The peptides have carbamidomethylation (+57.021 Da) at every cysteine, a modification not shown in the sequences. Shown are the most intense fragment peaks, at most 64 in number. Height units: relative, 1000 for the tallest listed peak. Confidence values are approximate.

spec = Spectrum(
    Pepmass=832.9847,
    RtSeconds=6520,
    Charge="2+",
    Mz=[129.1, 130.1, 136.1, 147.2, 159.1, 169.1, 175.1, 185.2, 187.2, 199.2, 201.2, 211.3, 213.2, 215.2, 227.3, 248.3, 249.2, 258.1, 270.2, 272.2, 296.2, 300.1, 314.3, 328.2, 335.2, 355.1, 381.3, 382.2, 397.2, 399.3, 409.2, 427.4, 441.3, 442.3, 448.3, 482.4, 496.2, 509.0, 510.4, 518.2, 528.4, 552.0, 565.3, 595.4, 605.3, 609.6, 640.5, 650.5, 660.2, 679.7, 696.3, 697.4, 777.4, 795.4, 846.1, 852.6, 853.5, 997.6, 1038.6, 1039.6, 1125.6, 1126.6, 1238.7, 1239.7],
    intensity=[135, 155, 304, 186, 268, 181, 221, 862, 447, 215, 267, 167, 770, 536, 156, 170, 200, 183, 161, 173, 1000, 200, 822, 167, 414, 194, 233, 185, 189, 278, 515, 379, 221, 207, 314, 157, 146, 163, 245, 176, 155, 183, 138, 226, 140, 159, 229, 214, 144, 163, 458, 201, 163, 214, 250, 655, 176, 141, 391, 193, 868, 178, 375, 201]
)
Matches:
  IVTLLSWGVTFLSTK (very strong)
Modified residues: none; Formula: C80H129N17O21; Calculated mass: 1663.9549 Da; Matched intensity: 55%; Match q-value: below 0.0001; From protein: NADH:ubiquinone reductase (non-electrogenic) (ndh, A0QYD6); Taxon: Mycolicibacterium smegmatis; Observed mass: 1663.955 Da; Residues the ladder does not order: I1-V2, G8-V9
Marked peaks: [(129.1, "y_1-H2O"), (130.1, "y_1-NH3"), (147.2, "y_1"), (159.1, "immonium W"), (185.2, "a_2"), (213.2, "b_2"), (248.3, "y_2"), (296.2, "b_3-H2O"), (314.3, "b_3"), (335.2, "y_3"), (399.3, "a_4"), (427.4, "b_4"), (448.3, "y_4"), (595.4, "y_5"), (696.3, "y_6"), (697.4, "y_6 13C"), (777.4, "y_7-H2O"), (795.4, "y_7 or b_7-H2O"), (852.6, "y_8"), (853.5, "y_8 13C"), (1038.6, "y_9"), (1039.6, "y_9 13C"), (1125.6, "y_10"), (1126.6, "y_10 13C"), (1238.7, "y_11"), (1239.7, "y_11 13C")]

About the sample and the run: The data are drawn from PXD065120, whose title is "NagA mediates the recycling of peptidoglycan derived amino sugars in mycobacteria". Sampled organism(s): Mycolicibacterium smegmatis. Cells grown in 7H9 to OD600 0.8, lysed by lysozyme, bead-beating and sonication; proteins run briefly on SDS-PAGE, in-gel trypsin digestion; nanoLC on Orbitrap Fusion, HCD, label-free. Proteolysis was carried out with trypsin. Instrument: Orbitrap Fusion. Fragments were measured at unit resolution, so match them within 0.5 m/z.